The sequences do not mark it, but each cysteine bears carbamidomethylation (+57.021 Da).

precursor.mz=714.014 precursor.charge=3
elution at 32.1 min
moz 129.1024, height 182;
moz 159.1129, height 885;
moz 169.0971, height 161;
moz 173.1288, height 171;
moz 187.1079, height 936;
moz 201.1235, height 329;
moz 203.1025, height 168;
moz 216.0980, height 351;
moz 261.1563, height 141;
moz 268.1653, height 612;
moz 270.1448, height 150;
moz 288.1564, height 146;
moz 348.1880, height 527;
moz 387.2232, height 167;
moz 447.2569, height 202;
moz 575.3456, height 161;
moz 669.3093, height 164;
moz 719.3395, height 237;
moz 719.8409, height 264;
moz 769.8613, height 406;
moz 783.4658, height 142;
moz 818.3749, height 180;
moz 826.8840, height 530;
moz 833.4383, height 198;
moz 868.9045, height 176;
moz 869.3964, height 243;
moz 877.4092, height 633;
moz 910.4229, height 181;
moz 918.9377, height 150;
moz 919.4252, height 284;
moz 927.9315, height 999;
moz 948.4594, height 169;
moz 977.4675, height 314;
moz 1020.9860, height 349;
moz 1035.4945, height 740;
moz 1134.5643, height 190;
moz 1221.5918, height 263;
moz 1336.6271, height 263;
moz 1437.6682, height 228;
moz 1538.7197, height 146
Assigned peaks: y1-H2O 129.1024 | a2 159.1129 | b2-H2O 169.0971 | int(VT-CO) 173.1288 | b2 187.1079 | int(VT) 201.1235 | int(TT) 203.1025 | int(TN) 216.0980 | y3 261.1563 | b3-H2O 268.1653 | int(SVT-H2O) 270.1448 | int(SVT) 288.1564 | y4 348.1880 | b4 387.2232 | y5 447.2569 | y6 575.3456 | y14++ 719.3395 | y14++ iso1 719.8409 | y15++ 769.8613 | y16-NH3++ 818.3749 | y16++ 826.8840 | y8 833.4383 | y17++ 877.4092 | y18++ 927.9315 | y9 948.4594 | y19++ 977.4675 | y20++ 1020.9860 | y10 1035.4945 | y11 1134.5643 | y12 1221.5918 | y13 1336.6271 | y14 1437.6682 | y15 1538.7197
Sequence: VSVTTNTTDSVSDEEKVSGGK
Chance of being right: 0.99
Elemental formula: C86H146N24O39
Bonds covered: 17 of 20
From protein: Dual E2 ubiquitin-conjugating enzyme/E3 ubiquitin-protein ligase BIRC6 (BIRC6, Q9NR09)
Organism: Homo sapiens
Observed mass: 2139.020 Da
Order not fixed by the main ion series: G19-K21

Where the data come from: The sample under study is from Homo sapiens. The digest was prepared with trypsin. The fragments were produced by HCD.